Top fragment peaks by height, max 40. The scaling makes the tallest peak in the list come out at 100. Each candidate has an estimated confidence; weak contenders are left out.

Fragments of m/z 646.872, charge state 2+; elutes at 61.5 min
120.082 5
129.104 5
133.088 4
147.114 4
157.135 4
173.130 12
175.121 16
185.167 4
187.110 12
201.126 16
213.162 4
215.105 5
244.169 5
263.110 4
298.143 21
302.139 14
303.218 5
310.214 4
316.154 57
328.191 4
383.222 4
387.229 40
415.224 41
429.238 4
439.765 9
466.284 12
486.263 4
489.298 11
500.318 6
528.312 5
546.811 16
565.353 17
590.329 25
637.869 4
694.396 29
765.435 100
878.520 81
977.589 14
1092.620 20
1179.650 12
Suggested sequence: LSDVIAEVYKR
Assignment confidence: high, 99%
Modifications: none | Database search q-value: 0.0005 | Precursor neutral mass: 1291.729 Da | Peptide ends: one end was not made by the enzyme | Residues the ladder does not order: none
Peaks accounted for: y1 (175.121), y2 (303.218), y3 (466.284), y4 (565.353), y5 (694.396), y6 (765.435), y6^2 (383.222), y7 (878.520), y7^2 (439.765), y8 (977.589), y8^2 (489.298), y9 (1092.620), y9^2 (546.811), y10 (1179.650), y10^2 (590.329), b2 (201.126), b3 (316.154), b4 (415.224), b5 (528.312), b3-H2O (298.143), a2 (173.130), a4 (387.229), a5 (500.318), prec-H2O^2 (637.869), internal VI-CO (185.167), internal DV-CO (187.110), internal VI (213.162), internal DV (215.105), internal SDV (302.139), internal DVI (328.191)

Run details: Sample details: material: bacterial cells; medium: meat simulation medium; time: exponential growth phase. Proteins were cut into peptides with trypsin. The instrument in this experiment was Q Exactive HF-X; ions were fragmented by HCD.